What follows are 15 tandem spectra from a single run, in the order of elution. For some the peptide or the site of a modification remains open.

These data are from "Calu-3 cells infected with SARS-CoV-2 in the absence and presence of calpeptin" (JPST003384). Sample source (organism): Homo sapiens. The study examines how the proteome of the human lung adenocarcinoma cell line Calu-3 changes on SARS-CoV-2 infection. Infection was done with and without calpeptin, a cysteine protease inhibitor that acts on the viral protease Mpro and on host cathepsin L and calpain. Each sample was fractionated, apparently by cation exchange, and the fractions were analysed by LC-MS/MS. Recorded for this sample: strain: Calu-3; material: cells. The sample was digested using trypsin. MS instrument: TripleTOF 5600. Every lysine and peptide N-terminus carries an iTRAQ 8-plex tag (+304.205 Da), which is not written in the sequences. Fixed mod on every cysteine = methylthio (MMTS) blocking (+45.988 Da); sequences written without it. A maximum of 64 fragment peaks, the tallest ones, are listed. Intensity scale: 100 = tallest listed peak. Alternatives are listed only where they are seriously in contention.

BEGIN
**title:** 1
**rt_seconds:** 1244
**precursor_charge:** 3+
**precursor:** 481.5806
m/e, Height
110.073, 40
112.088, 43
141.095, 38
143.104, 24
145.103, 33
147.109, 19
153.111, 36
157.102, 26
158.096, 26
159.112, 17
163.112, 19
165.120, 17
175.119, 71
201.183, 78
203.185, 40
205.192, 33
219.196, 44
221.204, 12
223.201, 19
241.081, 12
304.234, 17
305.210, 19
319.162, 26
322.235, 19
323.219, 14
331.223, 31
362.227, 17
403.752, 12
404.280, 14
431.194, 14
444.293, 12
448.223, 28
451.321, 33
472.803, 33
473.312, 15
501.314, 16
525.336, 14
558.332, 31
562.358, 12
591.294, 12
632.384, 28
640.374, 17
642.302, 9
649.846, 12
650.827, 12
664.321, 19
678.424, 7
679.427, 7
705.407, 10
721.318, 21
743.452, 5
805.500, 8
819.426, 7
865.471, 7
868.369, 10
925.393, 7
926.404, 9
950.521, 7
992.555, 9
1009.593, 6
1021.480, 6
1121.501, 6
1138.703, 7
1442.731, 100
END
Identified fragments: 175.119 [y1 +R]; 448.223 [y4 +EGS]; 721.318 [y7 +GSE]; 868.369 [y8 +F]; 925.393 [y9 +G]; 362.227 [b1 +G]; 591.294 [b9^2]; 431.194 [y4-NH3]; 501.314 [b2-NH3]; 558.332 [b3-NH3]; 705.407 [b4-NH3]; 1442.731 [prec]; 112.088 [immonium R-NH3]; 305.210 [cleaved tag]
Top candidate: GRGFGSEEGSR (99%)
Theoretical neutral mass: 1441.7217 Da
Error: -1.2 ppm
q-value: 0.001
Measured neutral mass: 1441.720 Da

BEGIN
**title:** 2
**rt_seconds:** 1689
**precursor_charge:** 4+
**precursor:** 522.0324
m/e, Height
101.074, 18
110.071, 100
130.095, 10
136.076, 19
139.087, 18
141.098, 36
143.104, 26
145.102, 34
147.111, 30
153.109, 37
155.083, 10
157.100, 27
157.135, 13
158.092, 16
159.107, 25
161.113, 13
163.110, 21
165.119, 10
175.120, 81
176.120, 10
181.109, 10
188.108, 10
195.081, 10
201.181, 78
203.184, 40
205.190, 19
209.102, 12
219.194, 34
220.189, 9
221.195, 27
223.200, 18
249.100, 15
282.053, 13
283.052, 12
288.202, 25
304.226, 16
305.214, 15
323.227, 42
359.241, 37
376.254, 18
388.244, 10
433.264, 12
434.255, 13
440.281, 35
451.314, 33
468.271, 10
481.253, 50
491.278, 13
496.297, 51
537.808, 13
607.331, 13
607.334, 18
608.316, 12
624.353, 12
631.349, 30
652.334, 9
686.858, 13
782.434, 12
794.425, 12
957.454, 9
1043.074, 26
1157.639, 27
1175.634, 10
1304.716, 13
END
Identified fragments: 175.120 [y1 +R]; 288.202 [y2 +L]; 359.241 [y3 +A]; 496.297 [y4 +H]; 624.353 [y5 +Q]; 782.434 [y7 +SA]; 433.264 [b1 +Q]; 481.253 [b5^2]; 1175.634 [b7 +IT]; 158.092 [y1-NH3]; 607.331 [y5-NH3]; 1157.639 [b7-H2O]; 686.858 [b9-H2O^2]; 110.071 [immonium H]; 305.214 [cleaved tag]
Top candidate: QQREDITQSAQHALR (99%)
Theoretical neutral mass: 2084.1030 Da
Error: -1.2 ppm
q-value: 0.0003
Measured neutral mass: 2084.100 Da

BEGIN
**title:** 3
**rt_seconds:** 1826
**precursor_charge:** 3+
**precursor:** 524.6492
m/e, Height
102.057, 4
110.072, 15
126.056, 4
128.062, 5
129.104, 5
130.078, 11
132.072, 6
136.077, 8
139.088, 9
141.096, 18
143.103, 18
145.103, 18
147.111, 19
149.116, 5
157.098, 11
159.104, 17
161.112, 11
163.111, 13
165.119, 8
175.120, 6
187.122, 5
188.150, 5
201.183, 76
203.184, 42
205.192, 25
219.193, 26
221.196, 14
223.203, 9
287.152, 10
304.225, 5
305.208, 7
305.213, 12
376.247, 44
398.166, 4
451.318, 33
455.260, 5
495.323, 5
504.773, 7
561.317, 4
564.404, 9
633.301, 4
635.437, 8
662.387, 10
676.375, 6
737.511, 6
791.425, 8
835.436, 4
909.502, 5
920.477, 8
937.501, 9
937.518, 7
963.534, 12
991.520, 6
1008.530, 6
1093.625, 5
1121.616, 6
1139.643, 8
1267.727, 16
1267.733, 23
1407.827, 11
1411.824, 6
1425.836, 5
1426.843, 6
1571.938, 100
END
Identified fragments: 451.318 [y1 +K]; 564.404 [y2 +I]; 635.437 [y3 +A]; 376.247 [b1 +A]; 937.501 [b5]; 1008.530 [b6 +A]; 504.773 [b6^2]; 1121.616 [b7 +I]; 561.317 [b7^2]; 662.387 [b3-NH3]; 791.425 [b4-NH3]; 920.477 [b5-NH3]; 991.520 [b6-NH3]; 495.323 [a2]; 909.502 [a5]; 1093.625 [a7]; 1571.938 [prec]; 305.213 [cleaved tag]
Top candidate: AFREEAIK (98%)
Theoretical neutral mass: 1570.9293 Da
Error: -2.2 ppm
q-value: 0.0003
Measured neutral mass: 1570.926 Da

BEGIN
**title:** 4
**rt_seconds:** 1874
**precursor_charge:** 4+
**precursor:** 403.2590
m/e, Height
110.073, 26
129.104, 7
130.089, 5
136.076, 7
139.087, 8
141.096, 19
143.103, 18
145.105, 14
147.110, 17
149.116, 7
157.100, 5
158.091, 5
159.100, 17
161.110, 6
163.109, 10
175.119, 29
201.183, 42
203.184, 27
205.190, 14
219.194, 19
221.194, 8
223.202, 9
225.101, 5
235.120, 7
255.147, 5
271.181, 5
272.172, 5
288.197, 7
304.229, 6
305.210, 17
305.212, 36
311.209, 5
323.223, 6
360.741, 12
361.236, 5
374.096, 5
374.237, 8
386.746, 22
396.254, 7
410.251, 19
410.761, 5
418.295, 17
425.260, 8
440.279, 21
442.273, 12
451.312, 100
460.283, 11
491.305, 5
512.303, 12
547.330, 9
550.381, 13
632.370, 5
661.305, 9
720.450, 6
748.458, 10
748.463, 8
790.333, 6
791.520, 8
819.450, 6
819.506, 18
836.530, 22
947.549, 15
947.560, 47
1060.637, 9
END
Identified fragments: 451.312 [y1 +K]; 550.381 [y2 +V]; 791.520 [y4 +QL]; 748.463 [b4]; 819.506 [b5 +A]; 410.251 [b5^2]; 947.560 [b6 +Q]; 1060.637 [b7 +L]; 632.370 [b3-NH3]; 305.212 [cleaved tag]
Top candidate: RSTVAQLVK (95%)
Theoretical neutral mass: 1609.0136 Da
Error: -4.2 ppm
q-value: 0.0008
Measured neutral mass: 1609.007 Da

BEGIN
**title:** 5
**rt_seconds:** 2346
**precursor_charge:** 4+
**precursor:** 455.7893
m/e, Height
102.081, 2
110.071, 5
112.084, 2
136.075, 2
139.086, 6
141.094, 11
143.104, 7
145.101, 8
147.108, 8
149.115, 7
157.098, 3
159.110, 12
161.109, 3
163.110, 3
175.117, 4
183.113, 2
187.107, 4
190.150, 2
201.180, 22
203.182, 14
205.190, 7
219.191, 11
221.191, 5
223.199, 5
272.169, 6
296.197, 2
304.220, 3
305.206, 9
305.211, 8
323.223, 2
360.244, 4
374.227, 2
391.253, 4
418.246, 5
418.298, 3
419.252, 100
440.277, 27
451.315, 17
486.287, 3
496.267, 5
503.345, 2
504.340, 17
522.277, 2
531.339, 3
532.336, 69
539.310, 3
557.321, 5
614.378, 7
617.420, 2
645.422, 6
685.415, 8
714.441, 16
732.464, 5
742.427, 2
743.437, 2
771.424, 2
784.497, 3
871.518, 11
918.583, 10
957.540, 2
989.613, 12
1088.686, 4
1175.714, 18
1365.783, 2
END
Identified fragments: 451.315 [y1 +K]; 614.378 [y2 +Y]; 1175.714 [y4 +EK]; 419.252 [b1 +N]; 532.336 [b2 +L]; 645.422 [b3 +L]; 685.415 [b6^2 +EKY]; 391.253 [a1]; 504.340 [a2]; 617.420 [a3]; 136.075 [immonium Y]; 305.211 [cleaved tag]
Top candidate: NLLEKYK (75%)
Measured neutral mass: 1819.128 Da

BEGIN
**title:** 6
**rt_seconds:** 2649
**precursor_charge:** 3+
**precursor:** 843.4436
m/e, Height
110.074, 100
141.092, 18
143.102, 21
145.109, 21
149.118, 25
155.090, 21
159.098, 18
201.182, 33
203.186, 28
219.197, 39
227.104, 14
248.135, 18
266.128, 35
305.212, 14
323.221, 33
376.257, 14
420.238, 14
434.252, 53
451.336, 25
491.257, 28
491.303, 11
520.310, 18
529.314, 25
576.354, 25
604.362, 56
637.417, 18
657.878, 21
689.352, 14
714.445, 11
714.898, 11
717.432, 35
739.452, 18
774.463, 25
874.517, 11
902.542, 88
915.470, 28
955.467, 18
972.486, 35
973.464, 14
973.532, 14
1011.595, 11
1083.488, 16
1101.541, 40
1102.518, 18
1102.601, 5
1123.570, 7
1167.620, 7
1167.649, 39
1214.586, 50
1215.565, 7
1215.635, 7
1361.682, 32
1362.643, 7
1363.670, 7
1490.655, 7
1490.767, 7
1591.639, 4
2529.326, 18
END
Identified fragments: 689.352 [y6]; 915.470 [y8 +PE]; 972.486 [y9 +G]; 1214.586 [y11 +LE]; 1361.682 [y12 +F]; 434.252 [b1 +E]; 604.362 [b3 +GI]; 717.432 [b4 +L]; 774.463 [b5 +G]; 902.542 [b6 +Q]; 1167.649 [b8 +HQ]; 955.467 [y9-NH3]; 1083.488 [y10-H2O]; 227.104 [internal PE]; 266.128 [internal QH]; 110.074 [immonium H]; 305.212 [cleaved tag]
Top candidate: EGILGQHQFLEGPEGIENTR (99%)
Theoretical neutral mass: 2527.2974 Da
Error: +4.6 ppm
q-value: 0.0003
Measured neutral mass: 2527.309 Da

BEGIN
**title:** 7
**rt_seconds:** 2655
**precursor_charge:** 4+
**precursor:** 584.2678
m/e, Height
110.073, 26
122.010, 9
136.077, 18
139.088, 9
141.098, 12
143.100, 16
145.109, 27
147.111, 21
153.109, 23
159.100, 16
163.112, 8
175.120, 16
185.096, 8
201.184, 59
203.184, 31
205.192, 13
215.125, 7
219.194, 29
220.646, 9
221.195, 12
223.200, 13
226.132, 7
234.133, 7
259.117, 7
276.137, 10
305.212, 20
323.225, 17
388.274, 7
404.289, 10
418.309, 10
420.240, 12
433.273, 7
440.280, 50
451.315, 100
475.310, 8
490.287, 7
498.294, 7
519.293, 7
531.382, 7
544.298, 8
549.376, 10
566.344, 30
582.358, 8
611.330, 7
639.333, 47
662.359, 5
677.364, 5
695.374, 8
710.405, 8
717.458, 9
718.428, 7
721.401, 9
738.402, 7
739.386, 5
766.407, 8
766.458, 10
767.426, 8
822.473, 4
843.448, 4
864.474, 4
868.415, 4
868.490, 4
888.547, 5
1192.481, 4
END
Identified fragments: 451.315 [y1 +K]; 566.344 [y2 +D]; 695.374 [y3 +E]; 766.407 [y4 +A]; 1192.481 [y7 +CCQ]; 639.333 [b3 +YNG]; 738.402 [b4 +V]; 677.364 [y3-H2O]; 440.280 [a1]; 611.330 [a3]; 710.405 [a4]; 136.077 [immonium Y]; 305.212 [cleaved tag]
Top candidate: YNGVFQECCQAEDK (90%)
Theoretical neutral mass: 2333.0410 Da
Error: +0.5 ppm
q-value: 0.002
Measured neutral mass: 2333.042 Da

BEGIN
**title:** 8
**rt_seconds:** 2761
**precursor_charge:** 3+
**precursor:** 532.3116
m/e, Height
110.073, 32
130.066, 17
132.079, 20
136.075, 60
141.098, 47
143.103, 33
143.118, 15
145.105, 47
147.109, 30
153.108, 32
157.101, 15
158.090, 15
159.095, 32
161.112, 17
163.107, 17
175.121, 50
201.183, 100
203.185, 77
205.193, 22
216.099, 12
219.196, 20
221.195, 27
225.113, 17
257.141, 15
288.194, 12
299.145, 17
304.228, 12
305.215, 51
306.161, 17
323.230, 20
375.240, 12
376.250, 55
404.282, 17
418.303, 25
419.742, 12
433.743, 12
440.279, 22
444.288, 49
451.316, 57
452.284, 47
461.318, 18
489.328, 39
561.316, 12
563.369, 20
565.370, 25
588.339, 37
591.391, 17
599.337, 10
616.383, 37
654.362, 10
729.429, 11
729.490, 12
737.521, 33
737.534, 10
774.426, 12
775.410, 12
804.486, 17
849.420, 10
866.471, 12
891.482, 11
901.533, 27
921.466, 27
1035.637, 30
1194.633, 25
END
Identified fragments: 175.121 [y1 +R]; 616.383 [y5]; 461.318 [b1 +R]; 866.471 [b4 +FEE]; 433.743 [b4^2]; 1194.633 [b7 +LTN]; 654.362 [b8^2 +L]; 158.090 [y1-NH3]; 305.215 [cleaved tag]
Top candidate: RFEELTNLIR (90%)
Theoretical neutral mass: 1593.9145 Da
Error: -1.0 ppm
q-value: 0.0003
Measured neutral mass: 1593.913 Da

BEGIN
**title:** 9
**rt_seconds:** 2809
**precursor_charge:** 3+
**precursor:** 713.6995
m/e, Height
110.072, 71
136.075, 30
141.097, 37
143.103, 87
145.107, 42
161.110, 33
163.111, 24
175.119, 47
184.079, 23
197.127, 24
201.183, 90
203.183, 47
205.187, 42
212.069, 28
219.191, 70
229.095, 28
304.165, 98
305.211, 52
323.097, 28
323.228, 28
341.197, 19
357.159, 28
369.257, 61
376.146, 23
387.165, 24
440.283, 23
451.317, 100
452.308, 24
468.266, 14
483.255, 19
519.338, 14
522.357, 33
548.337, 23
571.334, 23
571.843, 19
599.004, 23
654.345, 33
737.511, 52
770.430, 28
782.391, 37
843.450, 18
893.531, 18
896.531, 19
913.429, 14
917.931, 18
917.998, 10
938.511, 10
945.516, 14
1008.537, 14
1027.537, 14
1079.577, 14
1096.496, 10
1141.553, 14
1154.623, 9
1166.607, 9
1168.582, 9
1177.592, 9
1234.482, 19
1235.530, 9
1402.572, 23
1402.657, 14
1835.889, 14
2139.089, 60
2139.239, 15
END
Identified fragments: 175.119 [y1 +R]; 304.165 [y2 +E]; 1234.482 [y10]; 1402.572 [y12 +PA]; 737.511 [b1 +K]; 369.257 [b1^2]; 376.146 [y6-NH3^2]; 2139.089 [prec]; 305.211 [cleaved tag]
Top candidate: KPASFMTSICDER (90%)
Theoretical neutral mass: 2138.0784 Da
Error: -0.8 ppm
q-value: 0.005
Measured neutral mass: 2138.077 Da

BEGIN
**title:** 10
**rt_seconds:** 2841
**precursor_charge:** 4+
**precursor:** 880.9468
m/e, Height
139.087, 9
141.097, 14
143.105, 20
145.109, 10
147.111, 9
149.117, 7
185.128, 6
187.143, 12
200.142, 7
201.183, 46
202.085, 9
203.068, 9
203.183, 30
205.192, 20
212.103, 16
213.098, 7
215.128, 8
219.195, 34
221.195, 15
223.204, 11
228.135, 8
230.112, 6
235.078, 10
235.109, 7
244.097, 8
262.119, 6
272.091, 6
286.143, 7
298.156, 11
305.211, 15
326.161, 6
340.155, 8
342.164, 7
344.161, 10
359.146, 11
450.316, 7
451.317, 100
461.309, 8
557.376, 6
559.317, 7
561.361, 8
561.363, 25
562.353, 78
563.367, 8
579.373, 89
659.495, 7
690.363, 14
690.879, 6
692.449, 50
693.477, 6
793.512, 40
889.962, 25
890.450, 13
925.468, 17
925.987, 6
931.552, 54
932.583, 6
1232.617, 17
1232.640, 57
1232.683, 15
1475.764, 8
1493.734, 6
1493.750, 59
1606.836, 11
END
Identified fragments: 451.317 [y1 +K]; 579.373 [y2 +Q]; 692.449 [y3 +I]; 793.512 [y4 +T]; 461.309 [b1 +R]; 931.552 [b5]; 559.317 [b7^2 +GE]; 1232.640 [b8 +D]; 690.363 [b9^2 +F]; 1493.750 [b10 +N]; 1606.836 [b11 +L]; 889.962 [b13^2 +GD]; 925.468 [b14^2 +A]; 561.363 [y2-H2O]; 562.353 [y2-NH3]; 557.376 [b2-NH3]; 1475.764 [b10-H2O]; 659.495 [a3]; 185.128 [internal AL]; 212.103 [internal QT-H2O]; 228.135 [internal NL]; 230.112 [internal QT]; 262.119 [internal FN]; 305.211 [cleaved tag]
Top candidate: RLLEDGEDFNLGDALDSSNSM(+15.99)QTIQK (99%)
Theoretical neutral mass: 3519.7613 Da
Error: -0.9 ppm
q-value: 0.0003
Measured neutral mass: 3519.758 Da

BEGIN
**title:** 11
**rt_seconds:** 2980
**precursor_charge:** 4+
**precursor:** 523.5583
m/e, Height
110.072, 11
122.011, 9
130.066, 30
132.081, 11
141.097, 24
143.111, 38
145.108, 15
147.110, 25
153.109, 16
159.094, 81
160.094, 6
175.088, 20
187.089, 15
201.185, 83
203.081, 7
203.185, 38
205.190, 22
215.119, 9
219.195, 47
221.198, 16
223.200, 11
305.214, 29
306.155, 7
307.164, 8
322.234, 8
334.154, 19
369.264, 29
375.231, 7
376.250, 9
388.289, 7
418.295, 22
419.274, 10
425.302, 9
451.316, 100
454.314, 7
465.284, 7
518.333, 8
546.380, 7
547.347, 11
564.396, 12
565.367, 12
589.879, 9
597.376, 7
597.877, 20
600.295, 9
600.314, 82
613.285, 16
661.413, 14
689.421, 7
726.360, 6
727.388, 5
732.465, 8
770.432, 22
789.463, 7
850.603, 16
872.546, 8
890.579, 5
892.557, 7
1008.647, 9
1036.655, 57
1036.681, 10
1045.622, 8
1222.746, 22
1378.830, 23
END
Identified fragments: 451.316 [y1 +K]; 600.314 [y2 +C]; 770.432 [y4 +GL]; 369.264 [b1^2 +K]; 850.603 [b2 +L]; 454.314 [b3^2 +G]; 1036.655 [b4 +E]; 1222.746 [b5 +W]; 661.413 [b6^2 +V]; 1378.830 [b7 +G]; 890.579 [b3-NH3]; 159.094 [immonium W]; 305.214 [cleaved tag]
Top candidate: KLGEWVGLCK (99%)
Theoretical neutral mass: 2090.2149 Da
Error: -5.1 ppm
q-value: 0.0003
Measured neutral mass: 2090.204 Da

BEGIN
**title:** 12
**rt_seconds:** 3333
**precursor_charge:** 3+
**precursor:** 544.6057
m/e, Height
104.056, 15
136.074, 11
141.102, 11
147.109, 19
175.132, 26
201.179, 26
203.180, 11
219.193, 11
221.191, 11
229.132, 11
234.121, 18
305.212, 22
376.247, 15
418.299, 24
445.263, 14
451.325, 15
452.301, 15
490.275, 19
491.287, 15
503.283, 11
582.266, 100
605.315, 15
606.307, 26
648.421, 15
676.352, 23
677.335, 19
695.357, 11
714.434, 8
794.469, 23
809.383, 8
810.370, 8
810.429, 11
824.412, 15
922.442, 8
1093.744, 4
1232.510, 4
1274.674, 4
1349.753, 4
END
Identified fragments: 490.275 [y4]; 605.315 [y5 +D]; 676.352 [y6 +A]; 376.247 [b1 +A]; 582.266 [b3 +CG]; 695.357 [b4 +L]; 809.383 [b5 +N]; 229.132 [y2-NH3]; 677.335 [b4-H2O]; 305.212 [cleaved tag]
Top candidate: ACGLNFADLMAR (99%)
Theoretical neutral mass: 1630.7936 Da
Error: +1.0 ppm
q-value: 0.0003
Measured neutral mass: 1630.795 Da

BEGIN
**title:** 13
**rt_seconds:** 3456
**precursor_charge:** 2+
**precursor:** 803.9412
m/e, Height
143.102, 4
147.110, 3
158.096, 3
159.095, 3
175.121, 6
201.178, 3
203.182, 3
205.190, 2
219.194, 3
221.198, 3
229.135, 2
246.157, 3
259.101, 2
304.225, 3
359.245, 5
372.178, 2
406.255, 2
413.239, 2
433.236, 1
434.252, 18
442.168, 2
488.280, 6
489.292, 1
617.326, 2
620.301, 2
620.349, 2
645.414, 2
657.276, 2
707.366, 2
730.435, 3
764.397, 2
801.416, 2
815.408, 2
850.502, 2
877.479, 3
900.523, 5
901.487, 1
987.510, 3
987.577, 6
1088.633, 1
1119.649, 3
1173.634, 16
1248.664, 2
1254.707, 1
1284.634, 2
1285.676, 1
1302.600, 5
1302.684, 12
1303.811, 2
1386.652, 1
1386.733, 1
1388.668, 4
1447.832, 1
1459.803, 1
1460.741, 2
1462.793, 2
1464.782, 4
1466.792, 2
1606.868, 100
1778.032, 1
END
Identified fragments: 175.121 [y1 +R]; 246.157 [y2 +A]; 359.245 [y3 +L]; 488.280 [y4 +E]; 617.326 [y5 +E]; 900.523 [y8 +GLL]; 1173.634 [y10 +WS]; 434.252 [b1 +E]; 620.349 [b2 +W]; 707.366 [b3 +S]; 764.397 [b4 +G]; 877.479 [b5 +L]; 1248.664 [b8 +LEE]; 158.096 [y1-NH3]; 229.135 [y2-NH3]; 413.239 [y7-H2O^2]; 406.255 [a1]; 372.178 [internal LEE]; 159.095 [immonium W]
Top candidate: EWSGLLEELAR (99%)
Theoretical neutral mass: 1605.8669 Da
Error: +0.6 ppm
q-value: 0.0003
Measured neutral mass: 1605.868 Da

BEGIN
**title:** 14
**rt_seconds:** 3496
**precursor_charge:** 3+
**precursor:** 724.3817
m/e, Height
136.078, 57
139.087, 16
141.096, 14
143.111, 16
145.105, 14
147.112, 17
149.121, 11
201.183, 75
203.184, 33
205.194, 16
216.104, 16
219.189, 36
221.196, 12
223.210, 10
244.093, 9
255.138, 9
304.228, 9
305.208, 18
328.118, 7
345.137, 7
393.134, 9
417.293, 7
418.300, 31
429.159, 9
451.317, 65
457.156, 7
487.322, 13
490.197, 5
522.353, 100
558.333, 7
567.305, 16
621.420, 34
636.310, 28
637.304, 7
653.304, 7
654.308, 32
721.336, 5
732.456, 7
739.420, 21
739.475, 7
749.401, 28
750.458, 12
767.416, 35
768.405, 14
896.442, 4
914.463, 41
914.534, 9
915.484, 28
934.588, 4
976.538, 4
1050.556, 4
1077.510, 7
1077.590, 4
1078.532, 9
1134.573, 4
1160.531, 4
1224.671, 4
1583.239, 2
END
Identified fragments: 451.317 [y1 +K]; 522.353 [y2 +A]; 621.420 [y3 +V]; 750.458 [y4 +E]; 418.300 [b1 +L]; 567.305 [b2 +C]; 767.416 [b4 +SL]; 914.463 [b5 +F]; 732.456 [y4-H2O]; 976.538 [y6-NH3]; 1077.590 [y7-NH3]; 636.310 [b3-H2O]; 749.401 [b4-H2O]; 244.093 [internal NE]; 345.137 [internal TNE]; 136.078 [immonium Y]
Top candidate: LCSLFYTNEEVAK (99%)
Theoretical neutral mass: 2170.1264 Da
Error: -1.4 ppm
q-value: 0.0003
Measured neutral mass: 2170.123 Da

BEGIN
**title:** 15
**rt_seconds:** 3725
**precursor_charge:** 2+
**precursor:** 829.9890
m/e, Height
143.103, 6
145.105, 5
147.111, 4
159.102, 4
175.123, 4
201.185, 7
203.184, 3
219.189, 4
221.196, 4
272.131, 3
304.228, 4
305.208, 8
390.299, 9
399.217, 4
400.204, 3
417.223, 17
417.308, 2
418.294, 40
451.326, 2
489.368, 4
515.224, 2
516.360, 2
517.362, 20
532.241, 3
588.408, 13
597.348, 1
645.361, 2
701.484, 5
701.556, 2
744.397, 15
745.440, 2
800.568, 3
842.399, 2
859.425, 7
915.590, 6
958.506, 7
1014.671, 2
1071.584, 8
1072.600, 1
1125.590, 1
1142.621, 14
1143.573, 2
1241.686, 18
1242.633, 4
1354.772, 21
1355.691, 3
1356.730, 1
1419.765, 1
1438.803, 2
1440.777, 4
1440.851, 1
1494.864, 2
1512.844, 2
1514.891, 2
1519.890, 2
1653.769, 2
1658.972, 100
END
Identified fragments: 417.223 [y3 +QNR]; 532.241 [y4 +D]; 744.397 [y6 +VI]; 859.425 [y7 +D]; 958.506 [y8 +V]; 1071.584 [y9 +I]; 1142.621 [y10 +A]; 1241.686 [y11 +V]; 418.294 [b1 +L]; 517.362 [b2 +V]; 588.408 [b3 +A]; 701.484 [b4 +I]; 800.568 [b5 +V]; 915.590 [b6 +D]; 272.131 [y2-NH3]; 515.224 [y4-NH3]; 842.399 [y7-NH3]; 1125.590 [y10-NH3]; 390.299 [a1]; 489.368 [a2]; 1658.972 [prec]
Top candidate: LVAIVDVIDQNR (99%)
Theoretical neutral mass: 1657.9670 Da
Error: -2.1 ppm
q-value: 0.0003
Measured neutral mass: 1657.963 Da